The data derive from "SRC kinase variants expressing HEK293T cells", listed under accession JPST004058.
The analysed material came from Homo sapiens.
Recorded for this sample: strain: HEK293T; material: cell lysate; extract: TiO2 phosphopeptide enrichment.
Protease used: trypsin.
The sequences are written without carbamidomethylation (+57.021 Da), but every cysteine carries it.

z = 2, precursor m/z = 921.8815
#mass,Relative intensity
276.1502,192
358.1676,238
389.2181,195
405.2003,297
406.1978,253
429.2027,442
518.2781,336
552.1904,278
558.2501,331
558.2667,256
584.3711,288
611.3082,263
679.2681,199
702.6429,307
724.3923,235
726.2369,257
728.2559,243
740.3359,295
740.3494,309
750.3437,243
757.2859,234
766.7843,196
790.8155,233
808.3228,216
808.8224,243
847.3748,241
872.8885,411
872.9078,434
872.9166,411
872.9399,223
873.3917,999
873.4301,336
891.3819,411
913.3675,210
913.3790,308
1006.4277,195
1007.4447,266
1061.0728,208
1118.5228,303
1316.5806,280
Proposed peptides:
* IDEAES[+79.9663]LNDEELEEK 0.99
Elemental formula: C72H116N17O37P
Calculated monoisotopic mass: 1841.7456 Da
Backbone bonds with an ion: 8 of 14
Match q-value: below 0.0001
Taxon: Homo sapiens
Observed mass: 1841.748 Da
Stretches of unproven order: I1-E3, L7-N8, D9-E11, E14-K15
Fragment matches: 276.1502 [y2], 358.1676 [b3], 405.2003 [y3], 429.2027 [b4], 518.2781 [y4], 558.2501 [b5], 740.3494 [b7-H3PO4], 872.8885 [precursor-H3PO4²⁺], 873.3917 [y7-H2O], 891.3819 [y7], 913.3675 [precursor-NH3²⁺], 1118.5228 [y9], 1316.5806 [y11-H3PO4]